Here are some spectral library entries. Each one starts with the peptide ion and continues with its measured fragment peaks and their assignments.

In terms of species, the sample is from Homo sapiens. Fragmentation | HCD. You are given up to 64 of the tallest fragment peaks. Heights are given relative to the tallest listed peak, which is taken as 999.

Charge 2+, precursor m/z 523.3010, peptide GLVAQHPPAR
110.072	79	imm H
129.103	56	?
143.119	213	a2
149.045	22	?
171.113	188	b2
173.129	32	?
175.120	140	y1
220.634	14	?
221.104	20	?
225.160	100	?
248.115	23	?
249.100	21	?
257.125	20	?
266.001	15	?
266.151	18	internal PPA
270.182	238	b3
282.053	18	?
283.051	15	?
283.178	29	?
284.012	48	?
284.161	18	?
289.165	53	y5 2+
299.064	26	?
300.065	60	?
301.060	93	?
303.059	19	?
313.222	23	a4
314.163	17	?
321.163	14	?
325.188	129	?
337.164	28	internal AQH
341.219	34	b4
343.211	87	y3
344.681	22	y6-NH3 2+
346.975	15	?
347.976	19	?
353.184	87	?
362.222	20	?
380.232	94	?
388.712	23	y7 2+
407.244	16	?
408.236	33	?
422.254	62	y4-H2O
423.238	93	y4-NH3
424.252	26	?
433.262	15	?
438.246	62	y8 2+
440.263	999	y4
452.252	28	b5-NH3
559.310	27	?
561.312	53	?
562.349	22	?
577.323	387	y5
578.337	112	?
588.327	52	b6-H2O
606.337	81	b6
688.362	73	?
705.381	212	y6
759.393	25	y7-NH3
776.420	421	y7
827.059	17	?
875.480	115	y8
876.498	24	?
926.071	16	?
Confidence in the match: near certain

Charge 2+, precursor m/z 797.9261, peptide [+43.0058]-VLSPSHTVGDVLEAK
129.102	410	y1-H2O
130.086	185	y1-NH3
143.082	730	b1
147.113	524	y1
157.097	99	internal VG
185.165	141	internal VL-CO
198.087	172	?
200.139	121	y2-H2O
201.123	128	y2-NH3
213.160	212	internal VL
218.150	955	y2
231.097	112	?
243.134	110	internal LE
256.166	999	b2
325.186	140	b3-H2O
329.182	311	y3-H2O
342.203	127	internal VLE
343.198	175	b3
347.138	105	?
347.193	287	y3
423.200	104	internal PSHT
460.277	215	y4
510.230	112	?
522.268	115	internal PSHTV
525.783	205	y10-H2O 2+
534.788	320	y10 2+
559.345	171	y5
569.297	119	y11-H2O 2+
578.304	130	y11 2+
591.287	117	?
609.304	99	?
617.825	186	y12-H2O 2+
626.831	550	y12 2+
661.338	106	y13-H2O 2+
670.347	480	y13 2+
694.316	300	?
722.382	121	?
726.890	126	y14 2+
731.394	387	y7
765.390	140	b7
767.415	113	?
776.419	295	?
781.347	164	?
793.384	158	?
830.463	308	y8
857.524	384	?
863.438	130	?
864.464	101	b8
880.416	108	?
906.467	146	?
931.509	673	y9
993.499	312	?
1035.511	192	?
1036.508	383	b10
1068.570	215	y10
1092.573	152	?
1106.549	107	?
1135.576	326	b11
1155.605	206	y11
1163.515	110	?
1164.533	104	?
1235.649	106	?
1252.653	591	y12
1339.688	173	y13
Confidence in the match: near certain